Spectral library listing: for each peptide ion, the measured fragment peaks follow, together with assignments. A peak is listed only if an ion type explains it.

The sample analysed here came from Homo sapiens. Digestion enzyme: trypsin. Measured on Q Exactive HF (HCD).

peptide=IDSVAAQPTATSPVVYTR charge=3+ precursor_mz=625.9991
    1191.637 / 426 y11
    1173.625 / 275 y11-H2O
    1094.582 / 155 y10
    993.536 / 392 y9
    922.500 / 437 y8
    821.450 / 342 y7
    734.421 / 999 y6
    637.369 / 238 y5
    538.299 / 374 y4
    486.257 / 108 b5
    439.230 / 206 y3
    422.202 / 130 y3-NH3
    373.172 / 161 internal-DSVA
    367.713 / 175 y6 2+
    316.150 / 134 b3
    302.134 / 106 internal-DSV
    298.140 / 228 b3-H2O
    284.124 / 160 internal-DSV-H2O
    258.144 / 169 internal-SVA
    229.118 / 292 b2
    201.124 / 229 a2
    175.119 / 272 y1
    136.076 / 204 imm. Y
ID confidence: firm